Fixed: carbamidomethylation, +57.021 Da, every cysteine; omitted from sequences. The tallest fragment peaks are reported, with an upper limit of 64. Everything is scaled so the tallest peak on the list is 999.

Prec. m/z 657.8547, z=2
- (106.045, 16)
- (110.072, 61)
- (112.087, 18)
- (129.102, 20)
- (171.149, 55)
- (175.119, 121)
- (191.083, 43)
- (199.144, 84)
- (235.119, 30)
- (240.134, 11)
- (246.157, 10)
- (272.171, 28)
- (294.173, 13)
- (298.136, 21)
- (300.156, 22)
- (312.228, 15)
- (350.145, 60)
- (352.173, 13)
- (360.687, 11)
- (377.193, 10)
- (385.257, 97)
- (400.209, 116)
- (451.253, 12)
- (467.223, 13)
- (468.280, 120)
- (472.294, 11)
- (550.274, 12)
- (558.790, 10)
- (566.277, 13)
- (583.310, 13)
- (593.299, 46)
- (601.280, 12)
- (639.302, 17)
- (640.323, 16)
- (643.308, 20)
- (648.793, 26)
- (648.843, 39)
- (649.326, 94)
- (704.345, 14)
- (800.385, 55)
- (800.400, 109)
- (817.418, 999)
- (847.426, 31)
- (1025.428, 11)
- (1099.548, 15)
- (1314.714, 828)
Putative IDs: {"VVLADPHDHRR": "very strong"}
PTMs: none | Elemental formula: C56H91N21O16 | Precursor mass error: -0.3 ppm | Intensity explained: 80% | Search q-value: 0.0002 | Protein: Alkaline phosphatase D (phoD2, A0ABY3ZCH2) | Residues: 128-138 | Taxon: Streptomyces rimosus
Annotated peaks: 817.418 [y6] | 1314.714 [p] | 175.119 [y1] | 468.280 [y3] | 400.209 [y6-18^2+] | 199.144 [b2] | 110.072 [imm H] | 350.145 [int(DPH)] | 800.385 [y6-17] | 171.149 [a2] | 847.426 [b8] | 235.119 [int(PH)] | 300.156 [int(LAD)] | 643.308 [int(PHDHR)] | 112.087 [imm R-17] | 1099.548 [y9-17] | 312.228 [b3] | 566.277 [y4-17] | 352.173 [y5-17^2+] | 583.310 [y4] | 451.253 [y3-17] | 550.274 [y9-17^2+] | 360.687 [y5^2+] | 558.790 [y9^2+]

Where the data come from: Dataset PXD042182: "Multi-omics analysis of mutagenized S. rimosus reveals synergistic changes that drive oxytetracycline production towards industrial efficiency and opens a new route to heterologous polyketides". Sample origin: Streptomyces rimosus subsp. rimosus. The sample: material: cells. Digestion: trypsin. What were the spectra measured on? Q Exactive HF. The software merged each recognised isotope cluster into one peak at charge 1.